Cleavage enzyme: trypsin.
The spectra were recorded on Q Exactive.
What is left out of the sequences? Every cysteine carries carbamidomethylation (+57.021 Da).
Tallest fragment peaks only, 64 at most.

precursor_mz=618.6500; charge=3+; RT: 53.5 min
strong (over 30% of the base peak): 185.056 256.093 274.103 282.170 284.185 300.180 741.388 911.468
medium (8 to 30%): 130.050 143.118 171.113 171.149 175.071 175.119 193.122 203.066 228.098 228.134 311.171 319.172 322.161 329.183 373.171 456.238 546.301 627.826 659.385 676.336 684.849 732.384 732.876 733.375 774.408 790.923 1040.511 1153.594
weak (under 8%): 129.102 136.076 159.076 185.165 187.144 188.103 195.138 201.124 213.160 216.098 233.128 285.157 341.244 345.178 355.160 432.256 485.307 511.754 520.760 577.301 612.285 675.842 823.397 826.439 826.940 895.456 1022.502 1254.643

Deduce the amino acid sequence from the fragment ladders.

The precursor sits at m/z 618.6500 with charge 3+, so the neutral mass is 1852.928 Da.

Here is the y series, read from the C-terminus and starting from water plus a proton (19.018):
y1 175.119: +156.101 = R
y3 319.172: +144.053 = tentatively G + S, order unknown
y4 432.256: +113.084 = L/I
y5 546.301: +114.045 = N
y6 659.385: +113.084 = L/I
y7 774.408: +115.023 = D
y8 911.468: +137.060 = H
y9 1040.511: +129.043 = E
y10 1153.594: +113.083 = L/I
y11 1254.643: +101.049 = T
The gap from the last y ion to the whole peptide (MH+) is 599.29, which corresponds to unidentified residues

The b series is read from the N-terminus and starts from a proton (1.007):
b2 203.066: +202.059 = tentatively A + M, or D + S, order unknown
b3 274.103: +71.037 = A
b4 373.171: +99.068 = V

Between the cleavages of b 373.171 and y 1254.643, by the precursor mass: 227.13 = tentatively A + R, or L/I + N, or Q + V, order unknown

These steps get as far as <gap 202.059>AV<gap 227.13>TLEHDLNL<gap 144.053>R, leaving the gaps open. L is written for L/I.

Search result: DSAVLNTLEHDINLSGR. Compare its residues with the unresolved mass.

202.059: DS, 202.059 by calculation
227.13: LN, 227.127 by calculation
144.053: SG, 144.053 by calculation
The whole peptide comes to 1852.928 Da, against 1852.928 measured.

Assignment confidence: almost certain
Peak assignments: 256.093 [b3-18], 185.056 [b2-18], 741.388 [y13^2+], 274.103 [b3], 911.468 [y8], 684.849 [y12^2+], 175.071 [a2], 1040.511 [y9], 774.408 [y7], 659.385 [y6], 329.183 [int. LNT], 456.238 [y8^2+], 546.301 [y5], 203.066 [b2], 627.826 [y11^2+], 676.336 [y12-17^2+], 1153.594 [y10], 790.923 [y14^2+], 143.118 [int. AV-28], 373.171 [b4], 311.171 [int. LNT-18], 228.134 [int. LN], 175.119 [y1], 733.375 [y13-17^2+ 13C], 319.172 [y3], 171.113 [int. AV], 732.384 [y13-18^2+], 732.876 [y13-17^2+], 520.760 [y9^2+], 213.160 [int. VL], 345.178 [a4], 1254.643 [y11], 185.165 [int. VL-28], 216.098 [int. NT], 432.256 [y4], 577.301 [y10^2+], 675.842 [y12-18^2+], 826.940 [y15^2+ 13C], 355.160 [b4-18], 201.124 [int. LS], 159.076 [int. SA], 826.439 [y15^2+], 511.754 [y9-18^2+], 1022.502 [y9-18], 188.103 [int. NT-28]